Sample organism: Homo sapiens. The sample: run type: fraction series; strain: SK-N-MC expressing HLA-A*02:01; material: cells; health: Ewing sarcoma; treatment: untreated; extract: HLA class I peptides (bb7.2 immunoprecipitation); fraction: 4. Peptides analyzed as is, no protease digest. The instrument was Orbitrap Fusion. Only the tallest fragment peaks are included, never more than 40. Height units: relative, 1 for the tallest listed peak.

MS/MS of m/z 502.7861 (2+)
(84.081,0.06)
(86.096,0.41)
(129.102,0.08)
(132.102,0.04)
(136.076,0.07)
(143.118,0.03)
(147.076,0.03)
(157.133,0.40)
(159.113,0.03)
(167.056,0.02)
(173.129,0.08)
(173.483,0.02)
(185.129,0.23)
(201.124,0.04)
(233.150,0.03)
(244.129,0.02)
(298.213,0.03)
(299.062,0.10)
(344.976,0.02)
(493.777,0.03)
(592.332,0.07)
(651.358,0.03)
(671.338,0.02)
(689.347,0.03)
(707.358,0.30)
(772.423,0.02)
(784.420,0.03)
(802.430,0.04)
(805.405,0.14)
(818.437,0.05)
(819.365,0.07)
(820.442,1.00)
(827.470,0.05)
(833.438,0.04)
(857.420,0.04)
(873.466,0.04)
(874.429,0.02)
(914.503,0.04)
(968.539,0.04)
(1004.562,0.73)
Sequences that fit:
  AIIDKSGSTI (confidence 99%)
Monoisotopic mass: 1003.5550 Da; Mass error: +2.7 ppm; Explained intensity: 76%; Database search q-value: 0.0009; From protein: AP-3 complex subunit mu-2 (AP3M2, P53677); Residues: 189-198; Species: Homo sapiens; Observed mass: 1003.558 Da; Stretches of unproven order: A1-I2, K5-S8
What each peak is: 84.081 imm. K-NH3; 86.096 imm. L/I; 132.102 y1; 157.133 a2; 185.129 b2; 233.150 y2; 244.129 internal-DK; 298.213 b3; 493.777 p-H2O(2+); 592.332 y6; 689.347 y7-H2O; 707.358 y7; 772.423 b8; 802.430 y8-H2O; 820.442 y8; 873.466 b9; 1004.562 p